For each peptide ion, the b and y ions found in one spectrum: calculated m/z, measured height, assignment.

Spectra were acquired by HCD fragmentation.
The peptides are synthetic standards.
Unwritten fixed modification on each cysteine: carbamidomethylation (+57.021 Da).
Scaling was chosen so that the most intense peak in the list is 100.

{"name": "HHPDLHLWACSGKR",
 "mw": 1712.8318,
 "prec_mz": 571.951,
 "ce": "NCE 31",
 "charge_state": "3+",
 "masses": [175.119,275.125,369.178,425.720,447.267,487.205,557.782,600.289,607.298,614.324,678.335,720.364,737.348,788.894,850.432,864.414,977.499],
 "heights": [29,58,40,16,4,15,12,16,17,23,44,100,20,7,5,64,30],
 "label": ["y1","b2","b6^2+","b7^2+","y4","b4","y9^2+","b5","y5","y10^2+","y6","y12^2+","b6","y13^2+","b7","y7","y8"]}

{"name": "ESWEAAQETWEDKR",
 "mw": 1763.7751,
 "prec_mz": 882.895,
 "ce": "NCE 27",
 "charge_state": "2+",
 "masses": [175.119,217.082,303.214,403.161,418.241,532.204,546.259,547.283,581.778,603.241,617.297,674.278,681.818,733.363,774.857,802.337,818.374,834.410,931.379,963.453,1032.427,1091.512,1162.549,1233.586,1347.549,1362.628,1462.576,1548.708],
 "heights": [22,5,84,23,18,22,2,17,8,20,30,18,26,29,64,11,29,54,11,62,6,83,100,88,3,33,7,4],
 "label": ["y1","b2","y2","b3","y3","b4","y8^2+","y4","y9^2+","b5","y10^2+","b6","y11^2+","y5","y12^2+","b7","y13^2+","y6","b8","y7","b9","y8","y9","y10","b11","y11","b12","y12"]}

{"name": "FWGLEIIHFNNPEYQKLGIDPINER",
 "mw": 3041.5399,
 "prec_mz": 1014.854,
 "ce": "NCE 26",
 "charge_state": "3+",
 "masses": [175.119,304.162,334.155,391.176,418.204,504.261,577.830,628.341,633.303,641.859,686.346,723.391,743.368,746.387,799.394,836.439,856.452,859.471,893.460,913.474,944.954,950.482,996.530,1009.002,1024.016,1026.558,1065.544,1092.545,1094.055,1143.599,1149.087,1150.597,1154.653,1205.629,1208.110,1257.641,1270.151,1282.711,1355.203,1371.684,1445.775,1597.780,1671.870,1760.843],
 "heights": [6,2,12,15,2,7,10,100,9,2,2,4,15,11,4,12,6,6,3,50,3,6,13,3,18,36,19,32,10,6,20,10,13,11,26,5,12,5,18,11,5,5,3,3],
 "label": ["y1","y2","b2","b3","y3","b4","y10^2+","y5","b5","y11^2+","b11^2+","y12^2+","y6","b6","b13^2+","y14^2+","y7","b7","y15^2+","y8","b15^2+","y16^2+","b8","b16^2+","y17^2+","y9","b17^2+","y18^2+","b18^2+","b9","y19^2+","b19^2+","y10","y20^2+","b20^2+","b10","y21^2+","y11","y23^2+","b11","y12","b13","y14","b14"]}

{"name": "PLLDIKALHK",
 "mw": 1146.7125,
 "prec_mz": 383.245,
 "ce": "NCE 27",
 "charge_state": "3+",
 "masses": [147.113,211.144,284.172,355.240,412.753,439.255,468.293,469.295,596.388,709.472,824.499],
 "heights": [64,56,17,82,18,58,60,100,40,22,67],
 "label": ["y1","b2","y2","y6^2+","y7^2+","b4","y4","y8^2+","y5","y6","y7"]}

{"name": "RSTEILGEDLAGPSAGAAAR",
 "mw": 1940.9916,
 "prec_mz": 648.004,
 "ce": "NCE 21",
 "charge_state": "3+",
 "masses": [350.690,379.201,388.230,414.720,443.735,445.252,471.262,474.231,501.249,516.289,528.775,557.791,587.315,593.309,603.321,621.807,621.820,678.349,700.374,757.395,777.892,828.432,886.463,1001.490,1056.543,1114.574,1185.611,1242.632],
 "heights": [70,42,3,10,7,21,5,3,35,10,2,46,16,40,10,27,27,4,84,100,3,45,7,52,3,13,19,21],
 "label": ["y8^2+","y9^2+","y4","y10^2+","b8^2+","y5","y11^2+","b4","b9^2+","y6","y12^2+","b10^2+","b5","b11^2+","y7","y14^2+","b12^2+","y15^2+","y8","y9","b16^2+","y10","b8","b9","y12","b10","b11","b12"]}

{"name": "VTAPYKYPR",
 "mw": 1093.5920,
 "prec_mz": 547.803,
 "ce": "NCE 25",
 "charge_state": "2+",
 "masses": [175.119,201.123,272.172,363.700,412.221,412.227,435.235,447.745,498.269,563.330,660.372,726.393,823.435,823.446,894.483,995.531],
 "heights": [2,15,6,2,100,100,12,90,32,9,1,7,79,79,32,8],
 "label": ["y1","b2","y2","y5^2+","b7^2+","y6^2+","y3","y7^2+","y8^2+","y4","b6","y5","b7","y6","y7","y8"]}